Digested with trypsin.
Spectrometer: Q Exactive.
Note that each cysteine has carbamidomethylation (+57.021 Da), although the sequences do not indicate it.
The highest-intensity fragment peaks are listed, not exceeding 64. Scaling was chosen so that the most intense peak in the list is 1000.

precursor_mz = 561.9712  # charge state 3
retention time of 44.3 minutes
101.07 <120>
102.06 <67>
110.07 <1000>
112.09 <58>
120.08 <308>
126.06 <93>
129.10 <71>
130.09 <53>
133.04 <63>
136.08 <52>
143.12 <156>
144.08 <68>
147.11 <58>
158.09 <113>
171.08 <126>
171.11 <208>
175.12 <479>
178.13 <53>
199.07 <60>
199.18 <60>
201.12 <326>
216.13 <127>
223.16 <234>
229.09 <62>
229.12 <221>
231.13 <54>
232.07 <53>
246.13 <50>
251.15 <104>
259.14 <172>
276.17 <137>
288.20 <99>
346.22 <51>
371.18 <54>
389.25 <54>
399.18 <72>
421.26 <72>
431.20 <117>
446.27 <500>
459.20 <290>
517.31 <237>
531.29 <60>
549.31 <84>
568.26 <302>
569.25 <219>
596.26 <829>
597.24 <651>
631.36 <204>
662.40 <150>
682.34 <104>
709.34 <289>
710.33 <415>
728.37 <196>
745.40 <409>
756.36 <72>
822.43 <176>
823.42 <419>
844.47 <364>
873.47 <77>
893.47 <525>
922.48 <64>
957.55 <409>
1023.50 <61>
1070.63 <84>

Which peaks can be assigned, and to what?
| m/z | ion |
|---|---|
| 101.07 | a1 |
| 110.07 | immonium H |
| 112.09 | immonium R-NH3 |
| 120.08 | immonium F |
| 143.12 | int. GI-CO |
| 158.09 | y1-NH3 |
| 171.11 | int. GI |
| 175.12 | y1 |
| 199.07 | b2-NH3 |
| 223.16 | int. HI-CO |
| 229.09 | int. NN |
| 251.15 | int. HI |
| 259.14 | y2-NH3 |
| 276.17 | y2 |
| 389.25 | y3 |
| 399.18 | int. GGFH |
| 446.27 | y4 |
| 459.20 | b5-H2O |
| 517.31 | y5 |
| 596.26 | b6-H2O |
| 597.24 | b6-NH3 |
| 631.36 | y6 |
| 709.34 | b7-H2O |
| 710.33 | b7-NH3 |
| 728.37 | y7-NH3 |
| 745.40 | y7 |
| 822.43 | b8-H2O |
| 823.42 | b8-NH3 |
| 844.47 | y8 |
| 922.48 | b9-NH3 |
| 957.55 | y9 |
| 1070.63 | y10 |

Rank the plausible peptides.
QSGGFHILVNNAGITR
Match probability: 99%
Runners-up: n/a
Likely also present: VEACLQFVR (2+), giving b2 229.12, y3 421.26, y4 549.31, y5 662.40, y7 893.47